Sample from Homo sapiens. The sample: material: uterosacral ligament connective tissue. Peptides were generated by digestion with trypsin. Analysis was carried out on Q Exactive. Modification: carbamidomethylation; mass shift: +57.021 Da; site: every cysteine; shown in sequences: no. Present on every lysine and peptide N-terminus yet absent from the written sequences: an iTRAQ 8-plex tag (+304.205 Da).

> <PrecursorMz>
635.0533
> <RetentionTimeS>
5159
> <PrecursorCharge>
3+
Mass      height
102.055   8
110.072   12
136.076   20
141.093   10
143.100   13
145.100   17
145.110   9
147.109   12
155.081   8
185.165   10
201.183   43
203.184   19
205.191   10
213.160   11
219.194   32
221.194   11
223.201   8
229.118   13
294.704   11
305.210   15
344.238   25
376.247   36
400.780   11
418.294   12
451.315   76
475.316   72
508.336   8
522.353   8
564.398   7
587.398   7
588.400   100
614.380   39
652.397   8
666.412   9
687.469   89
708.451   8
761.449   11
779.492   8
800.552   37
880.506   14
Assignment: AVIVLVENFYK
Certainty: high
Chemical formula: C77[13C]14H147N19[15N]2O22; Calculated mass: 1902.1440 Da; Precursor error: -3.1 ppm; Cleavages seen: 8 of 10; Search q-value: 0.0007; Neutral mass: 1902.138 Da; Order not fixed by the main ion series: V6-N8
Peaks accounted for: 102.055: E immonium | 136.076: Y immonium | 185.165: internal VI-CO | 213.160: internal VI | 229.118: internal VE | 305.210: whole tag | 376.247: b1 | 451.315: y1 | 475.316: b2 | 588.400: b3 | 614.380: y2 | 687.469: b4 | 761.449: y3 | 800.552: b5